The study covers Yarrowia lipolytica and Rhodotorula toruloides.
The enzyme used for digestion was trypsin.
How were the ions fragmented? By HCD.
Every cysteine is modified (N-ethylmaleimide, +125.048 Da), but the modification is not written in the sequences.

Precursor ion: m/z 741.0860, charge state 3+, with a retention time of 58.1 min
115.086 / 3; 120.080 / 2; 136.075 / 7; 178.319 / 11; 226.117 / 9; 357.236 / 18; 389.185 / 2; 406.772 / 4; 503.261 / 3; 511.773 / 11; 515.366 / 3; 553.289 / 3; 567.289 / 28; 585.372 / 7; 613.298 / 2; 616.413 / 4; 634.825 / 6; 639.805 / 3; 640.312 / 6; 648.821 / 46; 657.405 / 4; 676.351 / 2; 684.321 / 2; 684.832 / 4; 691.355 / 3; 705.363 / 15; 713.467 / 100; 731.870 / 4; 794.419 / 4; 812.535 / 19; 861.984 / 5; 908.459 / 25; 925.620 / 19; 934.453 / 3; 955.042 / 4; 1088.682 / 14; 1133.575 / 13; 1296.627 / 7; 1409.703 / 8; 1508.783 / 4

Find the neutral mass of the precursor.
Computed: 2220.236 Da. Method: (m/z − 1.00728) × 3.

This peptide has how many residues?
It has 21 residues.

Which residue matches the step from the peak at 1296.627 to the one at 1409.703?
A gap of 113.076 fits leucine or isoleucine (L/I), residue mass 113.084.

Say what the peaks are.
y4 (515.366), y5 +T (616.413), y6 +P (713.467), y6^2 (357.236), y7 +V (812.535), y7^2 (406.772), y8 +L (925.620), y9 +Y (1088.682), y11^2 +PQ (657.405), y15^2 (861.984), y17^2 +SV (955.042), b9 (794.419), b10 +N (908.459), b11^2 +P (503.261), b12 +Q (1133.575), b12^2 (567.289), b13 +Y (1296.627), b13^2 (648.821), b14 +L (1409.703), b14^2 (705.363), b15 +V (1508.783), b13-17^2 (640.312), PQ internal (226.117), PQY internal (389.185), imm. Y (136.075)

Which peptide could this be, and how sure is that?
AGALSVHGTNPQYLVPTVIRK
Posterior probability: 0.99
Not ruled out: none found

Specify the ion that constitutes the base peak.
The identity of the m/z 713.467 peak is y6: the last 6 residues (PTVIRK), charge 1+.